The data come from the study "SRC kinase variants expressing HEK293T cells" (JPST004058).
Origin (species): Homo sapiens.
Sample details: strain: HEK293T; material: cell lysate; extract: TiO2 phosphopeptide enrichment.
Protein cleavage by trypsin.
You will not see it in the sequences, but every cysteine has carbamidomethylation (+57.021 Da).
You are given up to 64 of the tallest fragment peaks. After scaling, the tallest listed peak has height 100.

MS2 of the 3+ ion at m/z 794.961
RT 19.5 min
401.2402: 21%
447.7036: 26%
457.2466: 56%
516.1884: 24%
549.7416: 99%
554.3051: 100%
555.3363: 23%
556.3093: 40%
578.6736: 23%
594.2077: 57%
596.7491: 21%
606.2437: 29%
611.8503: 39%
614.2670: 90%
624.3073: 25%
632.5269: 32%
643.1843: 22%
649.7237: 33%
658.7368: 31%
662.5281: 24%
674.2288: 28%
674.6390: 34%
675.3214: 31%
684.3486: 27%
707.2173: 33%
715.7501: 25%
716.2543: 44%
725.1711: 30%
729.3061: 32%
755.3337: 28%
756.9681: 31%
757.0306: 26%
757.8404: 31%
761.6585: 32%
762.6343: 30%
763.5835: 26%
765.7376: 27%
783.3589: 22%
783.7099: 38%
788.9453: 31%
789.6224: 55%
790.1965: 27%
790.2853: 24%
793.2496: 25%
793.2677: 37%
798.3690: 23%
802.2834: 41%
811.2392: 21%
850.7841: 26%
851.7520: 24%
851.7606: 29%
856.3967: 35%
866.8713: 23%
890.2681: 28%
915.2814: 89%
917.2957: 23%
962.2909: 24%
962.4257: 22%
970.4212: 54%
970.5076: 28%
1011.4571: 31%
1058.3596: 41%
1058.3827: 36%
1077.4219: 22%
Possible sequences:
#1 MREDY[Phospho]DS[Phospho]VEQDGDEPGPQR 99%
Calculated mass: 2381.8509 Da
Matched intensity: 39%
Protein: RNA-binding protein 8A (RBM8A, Q9Y5S9)
Organism: Homo sapiens
Peak identities:
y5: 554.31
y10++: 549.74
y11++: 614.27
b14++: 915.28
b9-H3PO4++: 594.21
y4: 457.25
y9: 970.42
b11-H3PO4++ 13C: 716.25
b8-H3PO4: 1058.36
b10++: 707.22
parent-H2O+++: 788.95
b6: 890.27
b11-H3PO4++: 715.75
b12++: 793.25
b8++: 578.67
y7: 798.37
b9++: 643.18
y18-H3PO4++: 1077.42